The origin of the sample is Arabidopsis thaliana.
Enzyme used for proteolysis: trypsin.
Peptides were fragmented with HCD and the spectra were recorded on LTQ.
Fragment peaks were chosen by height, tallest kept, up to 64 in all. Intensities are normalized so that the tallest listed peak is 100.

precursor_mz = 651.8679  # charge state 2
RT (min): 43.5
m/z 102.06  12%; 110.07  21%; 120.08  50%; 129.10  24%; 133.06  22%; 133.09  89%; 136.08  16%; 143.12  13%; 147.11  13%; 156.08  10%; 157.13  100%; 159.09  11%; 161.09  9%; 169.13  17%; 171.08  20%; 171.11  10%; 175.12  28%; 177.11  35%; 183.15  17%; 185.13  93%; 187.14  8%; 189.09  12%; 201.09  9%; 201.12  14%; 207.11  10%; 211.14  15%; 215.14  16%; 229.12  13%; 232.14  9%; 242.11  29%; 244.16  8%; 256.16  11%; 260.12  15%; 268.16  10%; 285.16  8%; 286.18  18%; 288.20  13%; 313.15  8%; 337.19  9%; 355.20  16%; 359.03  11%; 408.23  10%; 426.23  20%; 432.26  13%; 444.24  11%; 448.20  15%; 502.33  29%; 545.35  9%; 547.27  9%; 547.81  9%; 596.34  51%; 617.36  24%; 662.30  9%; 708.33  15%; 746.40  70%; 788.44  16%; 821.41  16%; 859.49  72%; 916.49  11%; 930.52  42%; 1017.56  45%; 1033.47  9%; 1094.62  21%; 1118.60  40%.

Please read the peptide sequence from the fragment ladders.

Since the precursor at m/z 651.8679 has charge 2+, its neutral mass is 1301.721 Da.

y-ion series, C-terminus onward, starting at 19.018 (water plus a proton):
y1 175.12: +156.10 = R
y2 288.20: +113.08 = L/I
y4 502.33: +214.13 = tentatively L/I + T, order unknown
y5 617.36: +115.03 = D
y6 746.40: +129.04 = E
y7 859.49: +113.09 = L/I
y8 930.52: +71.03 = A
y9 1017.56: +87.04 = S
y10 1118.60: +101.04 = T
How far from the last y ion to MH+? 184.13 = tentatively A + L/I, order unknown

From a start of one proton (1.007), the b ions read from the N-terminal end:
b2 185.13: +184.12 = tentatively A + L/I, order unknown
b3 286.18: +101.05 = T
b5 444.24: +158.06 = tentatively A + S, or G + T, order unknown

Reading, N- to C-terminus: <gap 184.12>TSALED<gap 214.13>LR (unresolved stretches are given as masses). L is written for L/I.

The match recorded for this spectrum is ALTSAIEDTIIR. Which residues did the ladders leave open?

184.12 Da is AL, whose residues add up to 184.121.
214.13 Da is TI, whose residues add up to 214.132.
Whole peptide: calculated 1301.719 Da, measured 1301.721.

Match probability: 0.99
What each peak is:
| m/z | ion |
|---|---|
| 175.12 | y1 |
| 288.20 | y2 |
| 502.33 | y4 |
| 617.36 | y5 |
| 746.40 | y6 |
| 859.49 | y7 |
| 930.52 | y8 |
| 1017.56 | y9 |
| 1118.60 | y10 |
| 185.13 | b2 |
| 286.18 | b3 |
| 444.24 | b5 |
| 268.16 | b3-H2O |
| 355.20 | b4-H2O |
| 426.23 | b5-H2O |
| 157.13 | a2 |
| 161.09 | int. TS-CO |
| 171.08 | int. TS-H2O |
| 187.14 | int. LT-CO |
| 189.09 | int. TS |
| 215.14 | int. LT |
| 242.11 | int. TSA-H2O |
| 260.12 | int. TSA |
| 102.06 | imm. E |